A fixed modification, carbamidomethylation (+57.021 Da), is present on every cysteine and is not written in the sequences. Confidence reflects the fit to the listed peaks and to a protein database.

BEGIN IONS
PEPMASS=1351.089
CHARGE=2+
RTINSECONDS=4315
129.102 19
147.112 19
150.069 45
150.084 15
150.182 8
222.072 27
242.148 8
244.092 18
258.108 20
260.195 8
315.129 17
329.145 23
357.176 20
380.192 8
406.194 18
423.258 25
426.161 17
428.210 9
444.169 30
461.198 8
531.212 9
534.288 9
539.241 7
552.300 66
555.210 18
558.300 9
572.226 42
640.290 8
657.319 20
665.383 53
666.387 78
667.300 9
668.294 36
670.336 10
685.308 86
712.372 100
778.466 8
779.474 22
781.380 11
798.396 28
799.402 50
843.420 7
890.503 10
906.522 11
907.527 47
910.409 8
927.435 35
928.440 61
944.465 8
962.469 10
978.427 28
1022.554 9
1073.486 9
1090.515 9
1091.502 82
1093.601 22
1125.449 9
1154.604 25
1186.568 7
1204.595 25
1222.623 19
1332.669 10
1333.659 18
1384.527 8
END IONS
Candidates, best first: {"KMTEEFDEDSGDYPLTMPGPQWK": "high, 90%"}
Molecular formula: C119H173N27O41S2; Calculated mass: 2700.1724 Da; Explained intensity: 16%; Bonds covered: 8 of 22; Protein: Cohesin subunit SA-1 (Stag1, Q9D3E6); Taxon: Mus musculus; Neutral mass: 2700.163 Da; Order not shown by the fragments: K1-D9, S10-D12, P14-L15, P18-G19, P20-W22
Identified fragments:
- y1-18, 129.102
- y1, 147.112
- y4, 558.300
- y6, 712.372
- y7, 843.420
- y8-17, 927.435
- y8, 944.465
- b9, 1125.449
- y10, 1154.604
- b12, 1384.527

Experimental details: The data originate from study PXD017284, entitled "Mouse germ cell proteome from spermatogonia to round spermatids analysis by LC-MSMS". Sample origin: Mus musculus. For digestion, trypsin was used. MS/MS on Q Exactive HF, fragmentation by HCD.